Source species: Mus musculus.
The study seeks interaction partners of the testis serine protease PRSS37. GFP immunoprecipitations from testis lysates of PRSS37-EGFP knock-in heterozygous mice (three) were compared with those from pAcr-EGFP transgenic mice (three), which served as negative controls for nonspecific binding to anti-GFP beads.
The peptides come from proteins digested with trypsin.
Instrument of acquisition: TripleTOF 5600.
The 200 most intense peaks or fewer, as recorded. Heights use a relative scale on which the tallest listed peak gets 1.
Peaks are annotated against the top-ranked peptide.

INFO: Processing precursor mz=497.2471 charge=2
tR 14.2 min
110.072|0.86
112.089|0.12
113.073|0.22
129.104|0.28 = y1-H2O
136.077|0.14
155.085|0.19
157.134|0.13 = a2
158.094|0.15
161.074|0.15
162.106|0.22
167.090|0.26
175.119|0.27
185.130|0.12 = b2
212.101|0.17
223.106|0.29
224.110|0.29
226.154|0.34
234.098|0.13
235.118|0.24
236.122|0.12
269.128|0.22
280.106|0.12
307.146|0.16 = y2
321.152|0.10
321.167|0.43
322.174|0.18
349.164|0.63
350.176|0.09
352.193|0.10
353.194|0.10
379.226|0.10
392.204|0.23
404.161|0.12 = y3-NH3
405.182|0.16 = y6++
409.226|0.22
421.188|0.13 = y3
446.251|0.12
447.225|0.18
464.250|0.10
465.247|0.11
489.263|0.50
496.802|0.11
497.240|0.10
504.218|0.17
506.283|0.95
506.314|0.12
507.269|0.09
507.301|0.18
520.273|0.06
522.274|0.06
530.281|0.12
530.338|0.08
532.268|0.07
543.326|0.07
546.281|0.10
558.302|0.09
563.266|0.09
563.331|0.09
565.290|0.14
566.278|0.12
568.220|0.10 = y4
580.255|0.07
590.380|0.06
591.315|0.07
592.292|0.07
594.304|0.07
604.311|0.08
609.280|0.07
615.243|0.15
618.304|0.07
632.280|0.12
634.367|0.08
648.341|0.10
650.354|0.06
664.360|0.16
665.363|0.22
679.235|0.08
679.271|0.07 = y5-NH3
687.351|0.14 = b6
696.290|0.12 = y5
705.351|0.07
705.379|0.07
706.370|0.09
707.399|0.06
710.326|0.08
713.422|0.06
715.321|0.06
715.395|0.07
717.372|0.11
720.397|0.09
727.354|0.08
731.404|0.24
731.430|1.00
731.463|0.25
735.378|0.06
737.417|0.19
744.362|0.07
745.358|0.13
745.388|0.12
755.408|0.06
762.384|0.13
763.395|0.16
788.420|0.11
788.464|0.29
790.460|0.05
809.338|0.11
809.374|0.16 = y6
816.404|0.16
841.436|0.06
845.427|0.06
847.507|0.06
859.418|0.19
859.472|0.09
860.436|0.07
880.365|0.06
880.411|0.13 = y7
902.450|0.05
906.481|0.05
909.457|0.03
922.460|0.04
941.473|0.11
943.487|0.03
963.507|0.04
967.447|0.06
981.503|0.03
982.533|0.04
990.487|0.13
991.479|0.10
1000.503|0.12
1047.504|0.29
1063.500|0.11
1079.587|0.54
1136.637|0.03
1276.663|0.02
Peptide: IALQM[Oxidation]NC[Carbamidomethyl]K (probable, 90%)
Mods: oxidation on M5 and carbamidomethylation on C7
Chemical formula: C40H72N12O13S2
Matched intensity: 9%
Bond coverage: 6 of 7
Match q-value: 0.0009
Organism: Mus musculus
Stretches of unproven order: C7-K8